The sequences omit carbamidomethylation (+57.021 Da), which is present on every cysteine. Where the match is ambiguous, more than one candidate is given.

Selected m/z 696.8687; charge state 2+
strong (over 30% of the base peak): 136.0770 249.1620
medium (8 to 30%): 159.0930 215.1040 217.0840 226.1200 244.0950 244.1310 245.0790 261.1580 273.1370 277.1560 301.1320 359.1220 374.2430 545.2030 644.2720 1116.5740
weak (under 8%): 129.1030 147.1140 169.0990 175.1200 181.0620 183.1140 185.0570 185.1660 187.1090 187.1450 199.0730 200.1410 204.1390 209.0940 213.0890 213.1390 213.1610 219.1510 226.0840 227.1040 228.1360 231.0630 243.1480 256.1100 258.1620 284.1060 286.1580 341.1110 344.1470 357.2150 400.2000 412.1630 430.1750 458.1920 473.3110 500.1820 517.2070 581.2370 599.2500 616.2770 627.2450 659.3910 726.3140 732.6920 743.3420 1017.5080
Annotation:
m/z 147.1140: y1
m/z 261.1580: y2
m/z 374.2430: y3
m/z 473.3110: y4
m/z 659.3910: y5
m/z 1017.5080: y8
m/z 1116.5740: y9
m/z 277.1560: b2
m/z 129.1030: y1-H2O
m/z 243.1480: y2-H2O
m/z 244.1310: y2-NH3
m/z 357.2150: y3-NH3
m/z 249.1620: a2
m/z 185.1660: internal IV-CO
m/z 187.1090: internal VD-CO
m/z 200.1410: internal IN-CO
m/z 213.1610: internal IV
m/z 215.1040: internal VD
m/z 217.0840: internal DE-CO
m/z 226.0840: internal EN-H2O
m/z 228.1360: internal IN
m/z 244.0950: internal EN
m/z 245.0790: internal DE
m/z 258.1620: internal WV-CO
m/z 273.1370: internal NW-CO
m/z 286.1580: internal WV
m/z 301.1320: internal NW
m/z 341.1110: internal DEN-H2O
m/z 344.1470: internal VDE
m/z 359.1220: internal DEN
m/z 400.2000: internal NWV
m/z 412.1630: internal ENW-H2O
m/z 430.1750: internal ENW
m/z 458.1920: internal VDEN
m/z 545.2030: internal DENW
m/z 136.0770: imm(Y)
m/z 159.0930: imm(W)
Interpretation: YIVDENWVINK 0.99
Modified residues: none | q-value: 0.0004 | Taxon: Mytilus galloprovincialis

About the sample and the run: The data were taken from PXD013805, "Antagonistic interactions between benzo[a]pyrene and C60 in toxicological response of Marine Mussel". Material from Mytilus galloprovincialis was analysed. Sample details: material: digestive gland. The peptides come from proteins digested with trypsin. Which instrument? LTQ Orbitrap Velos.